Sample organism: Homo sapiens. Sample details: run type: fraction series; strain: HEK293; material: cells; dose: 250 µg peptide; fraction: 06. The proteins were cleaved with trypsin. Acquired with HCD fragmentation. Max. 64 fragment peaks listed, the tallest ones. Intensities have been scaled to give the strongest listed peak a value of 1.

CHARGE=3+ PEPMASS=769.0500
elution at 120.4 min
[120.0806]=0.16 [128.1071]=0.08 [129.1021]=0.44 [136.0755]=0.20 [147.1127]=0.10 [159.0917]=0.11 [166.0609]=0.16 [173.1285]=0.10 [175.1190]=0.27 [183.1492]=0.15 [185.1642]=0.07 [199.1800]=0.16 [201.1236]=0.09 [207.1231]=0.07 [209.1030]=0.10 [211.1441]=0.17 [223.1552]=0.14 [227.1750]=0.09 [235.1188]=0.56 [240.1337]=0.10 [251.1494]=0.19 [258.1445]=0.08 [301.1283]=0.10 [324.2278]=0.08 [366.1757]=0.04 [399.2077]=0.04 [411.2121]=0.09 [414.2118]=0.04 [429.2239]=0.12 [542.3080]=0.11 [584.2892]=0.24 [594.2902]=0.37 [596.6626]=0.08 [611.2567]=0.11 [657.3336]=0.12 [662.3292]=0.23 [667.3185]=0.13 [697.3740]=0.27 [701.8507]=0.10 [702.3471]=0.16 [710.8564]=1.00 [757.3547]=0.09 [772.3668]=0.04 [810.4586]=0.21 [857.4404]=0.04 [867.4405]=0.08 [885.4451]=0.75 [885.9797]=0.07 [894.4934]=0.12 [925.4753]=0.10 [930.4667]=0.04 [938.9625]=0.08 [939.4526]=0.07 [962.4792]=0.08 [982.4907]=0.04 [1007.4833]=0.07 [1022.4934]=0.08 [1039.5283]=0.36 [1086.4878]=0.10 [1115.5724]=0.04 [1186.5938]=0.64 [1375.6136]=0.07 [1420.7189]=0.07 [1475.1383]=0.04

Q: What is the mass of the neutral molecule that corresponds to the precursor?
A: Mass (neutral) 2304.128 Da, computed as (m/z − 1.00728) × 3.

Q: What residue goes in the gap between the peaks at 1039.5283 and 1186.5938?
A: The interval measures 147.0655 and matches phenylalanine (F), residue mass 147.0684.

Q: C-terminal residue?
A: R (arginine).

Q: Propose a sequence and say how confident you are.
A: KYHIDLDPHFNDILGQHSR 0.99

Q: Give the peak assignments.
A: {"120.0806": "F immonium", "136.0755": "Y immonium", "175.1190": "y1", "199.1800": "internal IL-CO", "207.1231": "internal PH-CO", "223.1552": "internal HI-CO", "227.1750": "internal IL", "235.1188": "internal PH", "251.1494": "internal HI", "301.1283": "internal YH", "366.1757": "internal HID", "399.2077": "y3", "411.2121": "b3-H2O", "414.2118": "internal YHI", "429.2239": "b3", "542.3080": "b4", "584.2892": "y5", "611.2567": "internal PHFND", "657.3336": "b5", "662.3292": "y11++", "697.3740": "y6", "701.8507": "y12-H2O++", "702.3471": "y12-NH3++", "710.8564": "y12++", "810.4586": "y7", "867.4405": "b7-H2O", "885.4451": "b7", "925.4753": "y8", "938.9625": "y16++", "982.4907": "b8", "1022.4934": "b17++", "1039.5283": "y9", "1186.5938": "y10", "1420.7189": "y12"}